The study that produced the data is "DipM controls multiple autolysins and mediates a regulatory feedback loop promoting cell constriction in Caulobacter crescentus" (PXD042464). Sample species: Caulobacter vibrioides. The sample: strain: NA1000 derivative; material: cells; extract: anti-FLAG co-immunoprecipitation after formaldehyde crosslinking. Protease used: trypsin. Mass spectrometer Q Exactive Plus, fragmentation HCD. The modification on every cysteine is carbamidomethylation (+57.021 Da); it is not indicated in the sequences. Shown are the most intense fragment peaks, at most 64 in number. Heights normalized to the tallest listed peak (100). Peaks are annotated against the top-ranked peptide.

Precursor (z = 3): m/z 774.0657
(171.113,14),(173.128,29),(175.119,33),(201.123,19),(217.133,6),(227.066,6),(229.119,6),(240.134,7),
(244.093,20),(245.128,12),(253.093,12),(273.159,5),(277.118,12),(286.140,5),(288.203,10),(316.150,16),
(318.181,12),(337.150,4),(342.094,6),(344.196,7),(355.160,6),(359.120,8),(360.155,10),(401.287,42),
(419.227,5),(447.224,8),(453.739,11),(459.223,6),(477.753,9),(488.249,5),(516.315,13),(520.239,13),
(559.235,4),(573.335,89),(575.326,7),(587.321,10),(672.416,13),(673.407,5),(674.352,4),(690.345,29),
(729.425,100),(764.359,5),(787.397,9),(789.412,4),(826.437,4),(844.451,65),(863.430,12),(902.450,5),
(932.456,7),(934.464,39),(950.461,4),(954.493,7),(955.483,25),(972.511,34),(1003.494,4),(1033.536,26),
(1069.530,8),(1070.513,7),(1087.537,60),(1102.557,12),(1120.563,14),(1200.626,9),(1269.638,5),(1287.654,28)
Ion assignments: 175.119 (y1) | 288.203 (y2) | 401.287 (y3) | 516.315 (y4) | 573.335 (y5) | 729.425 (y7) | 844.451 (y8) | 972.511 (y9) | 1087.537 (y10) | 1200.626 (y11) | 1287.654 (y12) | 171.113 (b2) | 318.181 (b3) | 447.224 (b4) | 690.345 (b6) | 787.397 (b7) | 934.464 (b8) | 1033.536 (b9) | 1120.563 (b10) | 826.437 (y8-H2O) | 954.493 (y9-H2O) | 955.483 (y9-NH3) | 477.753 (y9-H2O^2+) | 1069.530 (y10-H2O) | 1070.513 (y10-NH3) | 1269.638 (y12-H2O) | 459.223 (b8-NH3^2+) | 1102.557 (b10-H2O) | 419.227 (a4) | 173.128 (int. SL-CO) | 201.123 (int. SL) | 217.133 (int. PF-CO) | 229.119 (int. LD) | 244.093 (int. DQ) | 245.128 (int. PF) | 277.118 (int. FE) | 286.140 (int. GDL) | 316.150 (int. SLD) | 344.196 (int. PFV) | 359.120 (int. DQD) | 360.155 (int. DPF) | 488.249 (int. KDPF) | 520.239 (int. FEKD)
What it could be:
- GIFEKDPFVSLDQDGVGDLIR	0.99
PTMs: none
Elemental formula: C104H162N26O34
Calculated mass: 2319.1747 Da
Error: +0.3 ppm
Explained intensity: 86%
Cleavages seen: 17 of 20
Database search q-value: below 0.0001
Taxon: Caulobacter vibrioides